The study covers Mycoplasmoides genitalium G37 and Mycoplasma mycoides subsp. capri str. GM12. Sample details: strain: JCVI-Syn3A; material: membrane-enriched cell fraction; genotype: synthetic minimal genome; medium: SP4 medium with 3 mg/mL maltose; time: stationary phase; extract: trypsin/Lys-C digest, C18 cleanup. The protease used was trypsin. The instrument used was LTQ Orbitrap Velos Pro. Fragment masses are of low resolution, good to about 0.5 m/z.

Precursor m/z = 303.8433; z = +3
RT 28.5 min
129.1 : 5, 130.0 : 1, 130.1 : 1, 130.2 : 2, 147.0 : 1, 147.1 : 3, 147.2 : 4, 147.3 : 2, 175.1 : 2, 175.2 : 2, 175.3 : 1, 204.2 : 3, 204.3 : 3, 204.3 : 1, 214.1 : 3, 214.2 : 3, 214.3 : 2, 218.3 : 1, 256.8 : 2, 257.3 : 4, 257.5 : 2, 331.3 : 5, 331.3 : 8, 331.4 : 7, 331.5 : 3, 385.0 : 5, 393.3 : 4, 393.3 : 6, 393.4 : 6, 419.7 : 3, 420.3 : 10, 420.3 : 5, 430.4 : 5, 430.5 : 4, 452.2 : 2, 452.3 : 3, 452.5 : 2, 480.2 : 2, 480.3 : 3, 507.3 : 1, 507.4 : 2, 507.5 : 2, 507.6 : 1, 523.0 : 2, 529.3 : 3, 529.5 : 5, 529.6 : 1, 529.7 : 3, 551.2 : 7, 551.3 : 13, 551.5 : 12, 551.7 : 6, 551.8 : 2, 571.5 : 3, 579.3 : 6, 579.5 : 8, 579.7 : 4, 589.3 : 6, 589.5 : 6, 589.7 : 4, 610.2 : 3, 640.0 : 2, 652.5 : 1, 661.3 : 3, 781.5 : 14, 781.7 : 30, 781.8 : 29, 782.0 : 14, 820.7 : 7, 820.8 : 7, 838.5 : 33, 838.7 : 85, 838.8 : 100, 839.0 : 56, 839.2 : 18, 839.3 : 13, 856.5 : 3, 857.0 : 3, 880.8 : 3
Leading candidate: AGDHVVLAK, probability 80%
Measured neutral mass: 908.508 Da
Marked peaks: 147.2 y(1) | 331.3 y(3) | 430.4 y(4) | 480.3 b(5) | 529.5 y(5) | 551.5 a(6) | 579.5 b(6) | 781.7 y(7) | 838.8 y(8)